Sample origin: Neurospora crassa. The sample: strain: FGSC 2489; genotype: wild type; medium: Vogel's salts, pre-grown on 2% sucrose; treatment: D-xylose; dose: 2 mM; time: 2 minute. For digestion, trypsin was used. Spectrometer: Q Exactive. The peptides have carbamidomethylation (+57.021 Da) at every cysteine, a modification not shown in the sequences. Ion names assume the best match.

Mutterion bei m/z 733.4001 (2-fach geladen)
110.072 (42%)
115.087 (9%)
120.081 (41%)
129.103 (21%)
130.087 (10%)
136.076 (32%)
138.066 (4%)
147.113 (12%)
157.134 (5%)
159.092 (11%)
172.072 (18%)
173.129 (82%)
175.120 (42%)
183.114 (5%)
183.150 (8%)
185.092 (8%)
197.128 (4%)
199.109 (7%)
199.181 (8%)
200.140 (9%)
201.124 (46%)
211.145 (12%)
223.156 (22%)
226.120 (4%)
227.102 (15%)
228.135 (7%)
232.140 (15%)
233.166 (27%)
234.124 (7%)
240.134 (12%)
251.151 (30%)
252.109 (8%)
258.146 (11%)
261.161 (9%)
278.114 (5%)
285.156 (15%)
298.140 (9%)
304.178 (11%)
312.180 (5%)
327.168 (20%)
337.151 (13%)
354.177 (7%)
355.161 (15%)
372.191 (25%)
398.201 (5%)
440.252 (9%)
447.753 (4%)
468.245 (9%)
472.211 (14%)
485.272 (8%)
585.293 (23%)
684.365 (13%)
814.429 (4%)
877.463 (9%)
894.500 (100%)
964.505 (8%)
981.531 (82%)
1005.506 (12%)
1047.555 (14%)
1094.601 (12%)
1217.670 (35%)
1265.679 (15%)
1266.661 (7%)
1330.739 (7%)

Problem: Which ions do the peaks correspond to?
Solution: 175.120 (y1 +R); 312.180 (y2 +H); 472.211 (y3 +C); 585.293 (y4 +L); 684.365 (y5 +V); 894.500 (y7 +PL); 447.753 (y7 2+); 981.531 (y8 +S); 1094.601 (y9 +I); 1265.679 (y11 +GN); 201.124 (b2 +SI); 258.146 (b3 +G); 372.191 (b4 +N); 485.272 (b5 +I); 877.463 (y7-NH3); 964.505 (y8-NH3); 183.114 (b2-H2O); 240.134 (b3-H2O); 354.177 (b4-H2O); 355.161 (b4-NH3); 468.245 (b5-NH3); 173.129 (a2); 172.072 (GN internal); 183.150 (PL-CO internal); 185.092 (SP internal); 200.140 (NI-CO internal); 211.145 (PL internal); 228.135 (NI internal); 285.156 (IGN internal); 110.072 (imm. H)

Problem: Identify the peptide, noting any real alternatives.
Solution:
1. SIGNISPLVLCHR - firm